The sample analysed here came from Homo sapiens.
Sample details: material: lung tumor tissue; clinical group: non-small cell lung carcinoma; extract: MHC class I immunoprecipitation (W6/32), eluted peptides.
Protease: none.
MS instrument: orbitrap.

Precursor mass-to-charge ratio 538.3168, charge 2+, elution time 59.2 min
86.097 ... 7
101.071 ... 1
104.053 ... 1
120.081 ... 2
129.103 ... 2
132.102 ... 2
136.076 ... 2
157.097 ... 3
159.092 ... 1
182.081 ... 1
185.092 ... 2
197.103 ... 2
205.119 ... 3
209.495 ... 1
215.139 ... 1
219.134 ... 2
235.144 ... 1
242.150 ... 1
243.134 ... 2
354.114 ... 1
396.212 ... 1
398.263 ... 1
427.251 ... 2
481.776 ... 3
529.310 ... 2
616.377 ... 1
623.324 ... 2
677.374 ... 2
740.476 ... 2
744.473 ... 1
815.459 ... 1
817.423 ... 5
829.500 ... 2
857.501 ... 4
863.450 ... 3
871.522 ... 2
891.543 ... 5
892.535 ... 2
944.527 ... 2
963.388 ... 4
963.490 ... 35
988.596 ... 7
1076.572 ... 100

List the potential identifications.
#1 SPFKRQLSL (almost certain, 99%)

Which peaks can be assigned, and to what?
86.097 = Imm-L/I, 101.071 = Imm-Q, 120.081 = Imm-F, 132.102 = y1, 157.097 = a2, 185.092 = b2, 219.134 = y2, 529.310 = p-H2O 2+, 616.377 = y5, 744.473 = y6, 829.500 = a7, 857.501 = b7, 891.543 = y7, 944.527 = b8, 988.596 = y8